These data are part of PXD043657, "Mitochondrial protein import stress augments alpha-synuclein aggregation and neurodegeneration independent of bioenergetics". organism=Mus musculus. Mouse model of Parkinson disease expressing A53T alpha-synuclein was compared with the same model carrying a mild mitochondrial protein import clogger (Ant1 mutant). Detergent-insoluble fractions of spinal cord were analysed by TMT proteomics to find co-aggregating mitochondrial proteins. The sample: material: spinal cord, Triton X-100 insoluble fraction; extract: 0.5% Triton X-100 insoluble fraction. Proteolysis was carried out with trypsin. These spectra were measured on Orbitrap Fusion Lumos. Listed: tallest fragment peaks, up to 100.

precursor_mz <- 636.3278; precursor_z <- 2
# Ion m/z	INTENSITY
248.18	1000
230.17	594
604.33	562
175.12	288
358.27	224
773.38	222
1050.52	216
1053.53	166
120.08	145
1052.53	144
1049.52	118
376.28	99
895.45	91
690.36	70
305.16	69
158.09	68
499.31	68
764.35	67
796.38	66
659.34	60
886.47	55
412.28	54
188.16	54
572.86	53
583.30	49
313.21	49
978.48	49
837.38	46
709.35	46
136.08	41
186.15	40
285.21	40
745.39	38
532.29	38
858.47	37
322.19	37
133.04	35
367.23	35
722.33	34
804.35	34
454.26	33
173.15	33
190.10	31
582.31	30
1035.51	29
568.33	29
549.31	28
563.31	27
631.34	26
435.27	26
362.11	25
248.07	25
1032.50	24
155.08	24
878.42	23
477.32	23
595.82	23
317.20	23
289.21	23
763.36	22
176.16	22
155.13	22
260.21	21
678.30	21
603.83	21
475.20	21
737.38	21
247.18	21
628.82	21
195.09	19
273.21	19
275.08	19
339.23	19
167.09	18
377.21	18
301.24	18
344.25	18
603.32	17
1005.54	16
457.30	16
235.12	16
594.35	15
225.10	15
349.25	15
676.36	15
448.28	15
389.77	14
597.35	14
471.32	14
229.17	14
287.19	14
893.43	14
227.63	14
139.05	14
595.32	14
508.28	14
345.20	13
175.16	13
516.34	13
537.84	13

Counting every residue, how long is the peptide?
8 residues long.

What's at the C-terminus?
R (arginine).

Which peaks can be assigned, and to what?
175.12: y1, 322.19: y2, 435.27: y3, 549.31: y4, 709.35: y5, 796.38: y6, 895.45: y7, 377.21: b1, 563.31: b3, 837.38: b5, 158.09: y1-NH3, 305.16: y2-NH3, 532.29: y4-NH3, 878.42: y7-NH3, 412.28: b2-CH4SO, 499.31: b3-CH4SO, 659.34: b4-CH4SO, 773.38: b5-CH4SO, 886.47: b6-CH4SO, 448.28: a2, 604.33: prec-CH4SO^2, 120.08: F immonium, 133.04: C(cam) immonium, 230.17: intact tag

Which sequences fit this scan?
(+229.16)-M(+15.99)VSC(+57.02)NIFR
Conf.: firm, 99%

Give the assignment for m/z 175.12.
The ion y1 accounts for m/z 175.12: the last residue (R), charge 1+.

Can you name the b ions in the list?
b1, b3 and b5.

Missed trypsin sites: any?
No, none.

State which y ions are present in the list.
y1, y2, y3, y4, y5, y6 and y7.